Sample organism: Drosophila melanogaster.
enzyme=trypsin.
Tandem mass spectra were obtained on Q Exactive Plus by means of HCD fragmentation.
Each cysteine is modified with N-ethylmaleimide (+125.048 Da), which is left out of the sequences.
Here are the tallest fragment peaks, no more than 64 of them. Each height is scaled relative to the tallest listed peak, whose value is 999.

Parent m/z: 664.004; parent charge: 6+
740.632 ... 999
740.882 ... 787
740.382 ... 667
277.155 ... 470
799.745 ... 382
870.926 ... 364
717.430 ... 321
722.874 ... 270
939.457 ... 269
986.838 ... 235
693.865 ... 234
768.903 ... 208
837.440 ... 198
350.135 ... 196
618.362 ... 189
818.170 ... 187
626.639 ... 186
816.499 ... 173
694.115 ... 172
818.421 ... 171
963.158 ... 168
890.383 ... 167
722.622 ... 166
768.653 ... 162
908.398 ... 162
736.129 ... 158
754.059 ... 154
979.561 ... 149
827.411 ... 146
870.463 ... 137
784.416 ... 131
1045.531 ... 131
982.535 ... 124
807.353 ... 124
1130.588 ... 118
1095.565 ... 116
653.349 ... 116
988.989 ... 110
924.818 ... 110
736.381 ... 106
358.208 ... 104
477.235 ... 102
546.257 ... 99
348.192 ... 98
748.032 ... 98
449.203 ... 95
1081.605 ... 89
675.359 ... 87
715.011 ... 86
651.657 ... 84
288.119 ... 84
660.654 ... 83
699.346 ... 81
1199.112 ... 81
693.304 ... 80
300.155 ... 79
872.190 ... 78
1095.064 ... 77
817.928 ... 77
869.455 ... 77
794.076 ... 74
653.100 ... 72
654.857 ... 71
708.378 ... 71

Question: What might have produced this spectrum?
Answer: YLAESENTLADYVLHAVLVHSGDNHGGHYVVFINPK, 0.99

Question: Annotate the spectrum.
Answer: 277.16 is b2; 288.12 is int(AES); 300.16 is int(LAD); 348.19 is b3; 350.14 is int(ADY); 358.21 is y3; 449.20 is int(ADYV); 477.24 is b4; 546.26 is b5-H2O; 618.36 is y5; 626.64 is y17^3; 693.30 is b6; 717.43 is y6; 754.06 is y21^3; 799.75 is y22^3; 807.35 is b7; 816.50 is y7; 827.41 is y15^2; 837.44 is y23^3; 870.46 is y24^3; 870.93 is y16^2; 890.38 is b8-H2O; 908.40 is b8; 924.82 is y25^3; 939.46 is y17^2; 963.16 is y26^3; 979.56 is y8; 986.84 is y27^3; 988.99 is y18^2; 1045.53 is y19^2; 1095.06 is y20^2; 1095.57 is y20^2 13C; 1130.59 is y21^2; 1199.11 is y22^2